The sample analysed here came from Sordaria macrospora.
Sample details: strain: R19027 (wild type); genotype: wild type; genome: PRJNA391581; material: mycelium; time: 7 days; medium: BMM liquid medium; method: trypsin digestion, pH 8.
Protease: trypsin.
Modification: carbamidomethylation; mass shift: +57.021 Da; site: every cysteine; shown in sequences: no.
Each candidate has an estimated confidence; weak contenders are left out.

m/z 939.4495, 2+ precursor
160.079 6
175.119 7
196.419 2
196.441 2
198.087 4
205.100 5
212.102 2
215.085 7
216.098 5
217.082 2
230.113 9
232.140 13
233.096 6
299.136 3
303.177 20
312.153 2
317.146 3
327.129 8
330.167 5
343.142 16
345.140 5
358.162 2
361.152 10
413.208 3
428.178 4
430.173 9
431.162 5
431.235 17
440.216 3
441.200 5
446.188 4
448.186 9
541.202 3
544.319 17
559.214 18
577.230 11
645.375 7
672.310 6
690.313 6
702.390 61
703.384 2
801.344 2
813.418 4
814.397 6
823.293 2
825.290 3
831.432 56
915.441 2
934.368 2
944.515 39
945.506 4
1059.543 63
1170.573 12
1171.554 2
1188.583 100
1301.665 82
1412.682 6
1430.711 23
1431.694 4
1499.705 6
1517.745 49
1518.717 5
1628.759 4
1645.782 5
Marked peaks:
- 175.119: y1 +R
- 232.140: y2 +G
- 303.177: y3 +A
- 431.235: y4 +Q
- 544.319: y5 +L
- 702.390: y7 +GT
- 831.432: y8 +E
- 944.515: y9 +L
- 1059.543: y10 +D
- 1188.583: y11 +E
- 1301.665: y12 +I
- 1430.711: y13 +E
- 1517.745: y14 +S
- 233.096: b2 +MT
- 361.152: b3 +Q
- 448.186: b4 +S
- 577.230: b5 +E
- 690.313: b6 +I
- 813.418: y8-H2O
- 814.397: y8-NH3
- 1170.573: y11-H2O
- 1171.554: y11-NH3
- 215.085: b2-H2O
- 343.142: b3-H2O
- 430.173: b4-H2O
- 431.162: b4-NH3
- 559.214: b5-H2O
- 801.344: b7-H2O
- 1628.759: b15-H2O
- 205.100: a2
- 198.087: int. QS-H2O
- 212.102: int. TQ-H2O
- 216.098: int. QS
- 217.082: int. SE
- 230.113: int. TQ
- 299.136: int. TQS-H2O
- 312.153: int. SEI-H2O
- 317.146: int. TQS
- 327.129: int. QSE-H2O
- 330.167: int. SEI
- 345.140: int. QSE
- 358.162: int. IED
- 446.188: int. TQSE
Best hit: MTQSEIEDLEGTLQAGR - 99%
Intensity explained: 90% | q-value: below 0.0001 | From protein: Uncharacterized protein (SMACR_02856, A0A8S8ZPR3) | Position in protein: 292-308 | Residues whose order the peaks leave open: M1-T2, G11-T12